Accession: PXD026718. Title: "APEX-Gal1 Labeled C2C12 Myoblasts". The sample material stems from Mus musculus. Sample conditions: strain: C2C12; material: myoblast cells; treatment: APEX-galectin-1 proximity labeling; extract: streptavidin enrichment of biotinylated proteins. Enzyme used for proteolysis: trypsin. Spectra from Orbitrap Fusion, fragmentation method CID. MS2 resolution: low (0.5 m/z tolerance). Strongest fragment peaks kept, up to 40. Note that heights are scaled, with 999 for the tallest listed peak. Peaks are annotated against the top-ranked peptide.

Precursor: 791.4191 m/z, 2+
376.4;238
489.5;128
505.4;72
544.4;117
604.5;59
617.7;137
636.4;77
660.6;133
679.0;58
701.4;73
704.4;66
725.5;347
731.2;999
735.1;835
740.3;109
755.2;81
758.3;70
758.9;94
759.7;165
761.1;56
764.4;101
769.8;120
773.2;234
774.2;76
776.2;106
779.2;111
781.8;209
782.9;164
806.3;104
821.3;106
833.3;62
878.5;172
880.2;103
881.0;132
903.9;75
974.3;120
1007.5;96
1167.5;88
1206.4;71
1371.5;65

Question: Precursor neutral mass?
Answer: Neutral mass: 1580.824 Da; formula: (m/z − 1.00728) × 2.

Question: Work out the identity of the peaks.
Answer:
376.4,y1 +K[TMT6plex]
489.5,y2 +I
764.4,y4 +FQ
821.3,y5 +G
878.5,y6 +G
1007.5,y7 +E
1167.5,y8 +C[Carbamidomethyl]
1371.5,y10 +GF
735.1,y11^2+ +P
704.4,b6
761.1,b7 +G
1206.4,b11

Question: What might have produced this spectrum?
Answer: IPGFC[Carbamidomethyl]EGGFQIK[TMT6plex] (0.99)

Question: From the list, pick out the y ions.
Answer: y1, y2, y4, y5, y6, y7, y8, y10 and y11.

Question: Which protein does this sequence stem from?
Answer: Serine incorporator 3 (Serinc3, Q9QZI9), residues 68 to 79.

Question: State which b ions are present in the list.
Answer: b6, b7 and b11.